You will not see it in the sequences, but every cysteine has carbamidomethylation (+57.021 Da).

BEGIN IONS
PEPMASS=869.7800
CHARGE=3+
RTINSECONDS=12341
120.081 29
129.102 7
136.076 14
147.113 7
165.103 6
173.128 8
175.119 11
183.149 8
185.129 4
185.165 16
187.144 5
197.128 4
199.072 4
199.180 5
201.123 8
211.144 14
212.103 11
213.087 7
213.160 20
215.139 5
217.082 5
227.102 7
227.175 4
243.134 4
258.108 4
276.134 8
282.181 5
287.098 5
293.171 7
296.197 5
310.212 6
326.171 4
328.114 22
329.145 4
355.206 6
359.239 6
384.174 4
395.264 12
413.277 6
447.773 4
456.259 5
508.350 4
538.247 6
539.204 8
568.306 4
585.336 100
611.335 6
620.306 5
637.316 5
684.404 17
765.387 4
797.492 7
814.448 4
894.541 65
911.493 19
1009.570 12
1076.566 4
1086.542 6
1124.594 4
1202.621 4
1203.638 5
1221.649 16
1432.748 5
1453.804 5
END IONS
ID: LLSICSLLCDPNPDDPLVPEIAR, 0.90
Intensity explained: 69% | Cleavages seen: 11 of 22 | Neutral mass: 2606.318 Da | Order not fixed by the main ion series: S3-D10, P11-N12, P19-E20, I21-A22
Peak assignments: y1 (175.119), y3 (359.239), y5 (585.336), y5(2+) (293.171), y6 (684.404), y7 (797.492), y8 (894.541), y8(2+) (447.773), y9 (1009.570), y10 (1124.594), y11 (1221.649), y13 (1432.748), b2 (227.175), y5-NH3 (568.306), y11-H2O (1203.638), y14-H2O(2+) (765.387), b3-H2O (296.197), a2 (199.180), internal LS-CO (173.128), internal PL-CO (183.149), internal IA (185.129), internal LV-CO (185.165), internal VP (197.128), internal LS (201.123), internal PL (211.144), internal PN (212.103), internal DP (213.087), internal LV (213.160), internal EI-CO (215.139), internal PE (227.102), internal EI (243.134), internal PLV (310.212), internal DPL (326.171), internal PDD (328.114), internal PDDPL (538.247), internal PDDPLV (637.316)

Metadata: Sample origin: Homo sapiens. Fragmentation = HCD.